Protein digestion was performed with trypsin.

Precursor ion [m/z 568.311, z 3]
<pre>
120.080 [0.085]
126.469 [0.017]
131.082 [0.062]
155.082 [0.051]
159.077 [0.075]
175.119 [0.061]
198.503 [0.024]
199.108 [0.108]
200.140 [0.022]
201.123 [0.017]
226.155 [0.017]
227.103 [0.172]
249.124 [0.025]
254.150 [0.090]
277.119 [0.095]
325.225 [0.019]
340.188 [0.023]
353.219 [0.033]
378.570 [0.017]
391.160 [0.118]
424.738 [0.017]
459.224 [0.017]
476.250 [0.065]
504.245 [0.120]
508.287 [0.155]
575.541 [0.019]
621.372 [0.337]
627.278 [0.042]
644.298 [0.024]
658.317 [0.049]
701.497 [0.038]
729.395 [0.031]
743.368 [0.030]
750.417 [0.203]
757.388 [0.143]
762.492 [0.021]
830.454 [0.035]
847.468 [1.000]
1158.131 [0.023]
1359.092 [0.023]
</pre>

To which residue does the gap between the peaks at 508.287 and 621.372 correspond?
Peak-to-peak difference 113.085; matches leucine or isoleucine (L/I), residue mass 113.084.

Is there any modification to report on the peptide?
No modifications to list.

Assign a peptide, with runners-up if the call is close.
FENIPGVVPELSFVR (confidence 0.99)

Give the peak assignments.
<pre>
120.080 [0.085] immonium F
126.469 [0.017] none
131.082 [0.062] none
155.082 [0.051] int(PG)
159.077 [0.075] none
175.119 [0.061] y1
198.503 [0.024] none
199.108 [0.108] int(PE-CO)
200.140 [0.022] none
201.123 [0.017] int(LS)
226.155 [0.017] none
227.103 [0.172] int(PE)
249.124 [0.025] a2
254.150 [0.090] int(PGV)
277.119 [0.095] b2
325.225 [0.019] none
340.188 [0.023] int(PEL)
353.219 [0.033] int(PGVV)
378.570 [0.017] none
391.160 [0.118] b3
424.738 [0.017] none
459.224 [0.017] none
476.250 [0.065] a4
504.245 [0.120] b4
508.287 [0.155] y4
575.541 [0.019] none
621.372 [0.337] y5
627.278 [0.042] none
644.298 [0.024] none
658.317 [0.049] b6
701.497 [0.038] none
729.395 [0.031] a7
743.368 [0.030] none
750.417 [0.203] y6
757.388 [0.143] b7
762.492 [0.021] none
830.454 [0.035] none
847.468 [1.000] y7
1158.131 [0.023] none
1359.092 [0.023] none
</pre>

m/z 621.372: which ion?
m/z 621.372 is assigned as y5, that is, the last 5 residues (LSFVR), charge 1+.

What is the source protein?
Phosphoinositide phospholipase C (SMACR_07075, A0A8S8ZLH2), residues 680 to 694.

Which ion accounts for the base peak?
Identity of m/z 847.468: y7 - the last 7 residues (PELSFVR), charge 1+.